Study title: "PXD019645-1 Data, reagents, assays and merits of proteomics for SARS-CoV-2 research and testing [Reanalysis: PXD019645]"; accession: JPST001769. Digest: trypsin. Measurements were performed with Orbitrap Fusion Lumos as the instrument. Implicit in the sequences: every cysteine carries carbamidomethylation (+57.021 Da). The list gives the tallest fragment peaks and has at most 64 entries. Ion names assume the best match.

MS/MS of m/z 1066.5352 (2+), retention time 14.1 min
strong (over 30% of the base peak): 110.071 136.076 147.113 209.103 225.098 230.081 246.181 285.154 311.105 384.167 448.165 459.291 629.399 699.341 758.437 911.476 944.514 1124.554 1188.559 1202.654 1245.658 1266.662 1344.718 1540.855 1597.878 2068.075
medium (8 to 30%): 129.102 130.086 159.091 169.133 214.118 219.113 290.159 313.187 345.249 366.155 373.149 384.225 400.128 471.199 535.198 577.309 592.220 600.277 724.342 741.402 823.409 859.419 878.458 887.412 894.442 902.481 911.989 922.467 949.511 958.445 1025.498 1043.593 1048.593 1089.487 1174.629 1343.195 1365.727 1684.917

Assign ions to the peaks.
m/z 147.11: y1
m/z 246.18: y2
m/z 345.25: y3
m/z 459.29: y4
m/z 629.40: y6
m/z 758.44: y7
m/z 944.51: y8
m/z 1043.59: y9
m/z 1174.63: y10
m/z 1245.66: y11
m/z 1344.72: y12
m/z 1540.86: y14
m/z 1597.88: y15
m/z 1684.92: y16
m/z 911.48: y17^2
m/z 311.11: b2
m/z 448.17: b3
m/z 535.20: b4
m/z 592.22: b5
m/z 887.41: b8
m/z 958.45: b9
m/z 1089.49: b10
m/z 1188.56: b11
m/z 129.10: y1-H2O
m/z 130.09: y1-NH3
m/z 902.48: y17-H2O^2
m/z 384.17: b3-CH4SO
m/z 471.20: b4-CH4SO
m/z 724.34: b7-CH4SO
m/z 823.41: b8-CH4SO
m/z 894.44: b9-CH4SO
m/z 1124.55: b11-CH4SO
m/z 859.42: a8
m/z 214.12: internal NV
m/z 225.10: internal HS
m/z 285.15: internal GLN
m/z 313.19: internal NVV
m/z 373.15: internal WEG
m/z 384.23: internal GLNV
m/z 110.07: immonium H
m/z 136.08: immonium Y
m/z 159.09: immonium W

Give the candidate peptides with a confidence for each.
YM[+15.9949]HSGPVVAMVWEGLNVVK 99%

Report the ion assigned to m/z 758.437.
You are looking at y7 at m/z 758.437, which corresponds to the last 7 residues (EGLNVVK), charge 1+.

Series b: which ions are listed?
b2, b3, b4, b5, b8, b9, b10 and b11.

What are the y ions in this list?
y1, y2, y3, y4, y6, y7, y8, y9, y10, y11, y12, y14, y15, y16 and y17.

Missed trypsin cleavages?
No site was missed.